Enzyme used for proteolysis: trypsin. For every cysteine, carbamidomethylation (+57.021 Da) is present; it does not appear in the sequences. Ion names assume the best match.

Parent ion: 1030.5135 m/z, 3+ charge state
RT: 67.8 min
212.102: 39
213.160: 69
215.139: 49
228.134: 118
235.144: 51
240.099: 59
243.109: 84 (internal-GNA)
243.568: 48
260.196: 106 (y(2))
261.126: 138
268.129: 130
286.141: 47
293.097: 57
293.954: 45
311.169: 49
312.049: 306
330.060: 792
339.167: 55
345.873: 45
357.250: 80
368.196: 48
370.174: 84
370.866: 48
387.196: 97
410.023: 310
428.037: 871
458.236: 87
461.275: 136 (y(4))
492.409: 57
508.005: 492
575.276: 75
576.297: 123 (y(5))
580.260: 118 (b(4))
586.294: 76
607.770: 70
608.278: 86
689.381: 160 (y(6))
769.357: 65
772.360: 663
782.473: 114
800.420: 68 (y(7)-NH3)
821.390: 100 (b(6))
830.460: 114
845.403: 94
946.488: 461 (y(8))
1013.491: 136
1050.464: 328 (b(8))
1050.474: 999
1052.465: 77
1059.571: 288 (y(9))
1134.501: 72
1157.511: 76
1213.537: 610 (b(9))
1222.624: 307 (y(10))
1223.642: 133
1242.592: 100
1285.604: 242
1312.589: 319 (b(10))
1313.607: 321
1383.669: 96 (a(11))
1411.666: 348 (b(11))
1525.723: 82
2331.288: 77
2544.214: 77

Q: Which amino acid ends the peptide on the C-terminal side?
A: Lysine, i.e. K.

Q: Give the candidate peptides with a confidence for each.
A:
- MRYELQNDYVVLTGNAYLEQLDSNIK (prob. 99%)

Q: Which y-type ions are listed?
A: y2, y4, y5, y6, y8, y9 and y10.

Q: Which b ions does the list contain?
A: b4, b6, b8, b9, b10 and b11.